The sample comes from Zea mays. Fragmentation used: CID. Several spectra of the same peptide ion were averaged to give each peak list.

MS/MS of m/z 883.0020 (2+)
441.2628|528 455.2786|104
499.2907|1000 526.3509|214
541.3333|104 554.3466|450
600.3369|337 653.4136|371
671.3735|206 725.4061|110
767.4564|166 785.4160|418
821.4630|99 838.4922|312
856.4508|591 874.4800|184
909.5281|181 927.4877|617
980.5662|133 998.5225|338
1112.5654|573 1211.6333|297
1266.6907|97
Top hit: VLLDIVNAAANATPGLGR
Match confidence: 0.99
Mods: none | Order not fixed by the main ion series: V1-D4, P14-R18
Identified fragments: 441.2628 [b4], 455.2786 [int LLDI], 499.2907 [y5], 526.3509 [a5], 554.3466 [b5], 600.3369 [y6], 653.4136 [b6], 671.3735 [y7], 767.4564 [b7], 785.4160 [y8], 821.4630 [b8-NH3], 838.4922 [b8], 856.4508 [y9], 874.4800 [prec-NH3^2+], 909.5281 [b9], 927.4877 [y10], 980.5662 [b10], 998.5225 [y11], 1112.5654 [y12], 1211.6333 [y13], 1266.6907 [b13]